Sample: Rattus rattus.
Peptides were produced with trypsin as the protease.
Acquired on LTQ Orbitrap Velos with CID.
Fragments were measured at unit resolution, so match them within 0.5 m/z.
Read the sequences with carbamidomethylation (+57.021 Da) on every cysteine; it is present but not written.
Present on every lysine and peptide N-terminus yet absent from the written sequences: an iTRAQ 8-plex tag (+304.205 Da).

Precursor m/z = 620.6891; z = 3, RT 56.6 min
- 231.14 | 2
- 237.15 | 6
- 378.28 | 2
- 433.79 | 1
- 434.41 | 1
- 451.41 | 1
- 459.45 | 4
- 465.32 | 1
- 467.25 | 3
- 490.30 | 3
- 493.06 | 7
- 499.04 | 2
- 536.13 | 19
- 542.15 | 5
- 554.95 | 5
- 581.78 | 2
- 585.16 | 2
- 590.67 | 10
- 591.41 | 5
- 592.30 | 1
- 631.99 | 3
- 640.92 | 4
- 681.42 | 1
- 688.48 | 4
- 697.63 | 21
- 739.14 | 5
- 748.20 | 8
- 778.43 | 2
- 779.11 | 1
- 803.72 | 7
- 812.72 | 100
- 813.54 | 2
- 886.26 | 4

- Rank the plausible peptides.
  * EKLEATITEFA (99%)

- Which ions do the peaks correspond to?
  812.72: b9(2+)
697.63: b7(2+)
590.67: b5(2+)
748.20: b8(2+)
237.15: y2
554.95: b4(2+)
739.14: b8-18(2+)
688.48: b7-18(2+)
886.26: b10(2+)
640.92: b6(2+)
467.25: y4
631.99: b6-18(2+)
490.30: b3(2+)
681.42: y6